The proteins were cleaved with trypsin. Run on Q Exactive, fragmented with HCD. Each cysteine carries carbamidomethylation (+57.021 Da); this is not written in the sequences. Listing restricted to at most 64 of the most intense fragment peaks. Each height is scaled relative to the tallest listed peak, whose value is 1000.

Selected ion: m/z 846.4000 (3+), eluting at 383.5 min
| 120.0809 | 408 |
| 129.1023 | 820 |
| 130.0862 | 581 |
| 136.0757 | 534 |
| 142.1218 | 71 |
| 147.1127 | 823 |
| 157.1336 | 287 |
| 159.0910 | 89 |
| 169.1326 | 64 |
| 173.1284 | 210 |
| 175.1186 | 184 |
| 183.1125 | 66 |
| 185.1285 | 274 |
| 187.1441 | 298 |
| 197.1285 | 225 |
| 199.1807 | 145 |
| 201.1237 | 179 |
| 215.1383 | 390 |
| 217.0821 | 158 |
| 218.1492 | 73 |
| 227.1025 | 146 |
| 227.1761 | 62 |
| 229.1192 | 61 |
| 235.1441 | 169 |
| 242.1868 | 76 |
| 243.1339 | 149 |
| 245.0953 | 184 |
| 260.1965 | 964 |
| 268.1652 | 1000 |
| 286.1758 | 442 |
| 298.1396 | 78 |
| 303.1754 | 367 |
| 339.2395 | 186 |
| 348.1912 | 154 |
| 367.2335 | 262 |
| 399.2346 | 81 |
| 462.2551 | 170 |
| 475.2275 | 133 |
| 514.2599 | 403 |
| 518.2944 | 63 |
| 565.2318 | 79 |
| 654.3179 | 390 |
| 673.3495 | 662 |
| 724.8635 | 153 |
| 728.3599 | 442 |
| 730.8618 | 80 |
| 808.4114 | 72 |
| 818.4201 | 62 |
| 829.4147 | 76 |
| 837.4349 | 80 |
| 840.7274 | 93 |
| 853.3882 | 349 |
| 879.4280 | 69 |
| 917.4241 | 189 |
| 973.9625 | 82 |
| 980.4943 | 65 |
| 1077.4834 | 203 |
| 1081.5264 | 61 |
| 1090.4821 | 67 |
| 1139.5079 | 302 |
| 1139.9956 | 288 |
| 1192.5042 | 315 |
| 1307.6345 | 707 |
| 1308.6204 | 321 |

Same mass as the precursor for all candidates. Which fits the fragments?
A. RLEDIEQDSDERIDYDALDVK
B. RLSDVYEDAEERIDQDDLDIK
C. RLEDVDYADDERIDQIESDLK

C. The b and y ions that match come to 3 for A, 3 for B and 14 for C.

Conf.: strong
Fragment ions:
| m/z | ion |
|---|---|
| 129.1023 | y1-H2O |
| 130.0862 | y1-NH3 |
| 136.0757 | imm. Y |
| 147.1127 | y1 |
| 242.1868 | y2-H2O |
| 260.1965 | y2 |
| 399.2346 | b3 |
| 462.2551 | y4 |
| 514.2599 | b4 |
| 673.3495 | y11^2 |
| 728.3599 | b6 |
| 730.8618 | y12^2 |
| 840.7274 | p-NH3^3 |
| 853.3882 | b14^2 |
| 917.4241 | b15^2 |
| 973.9625 | b16^2 |
| 1077.4834 | b9 |
| 1139.5079 | b19^2 |
| 1192.5042 | b10 |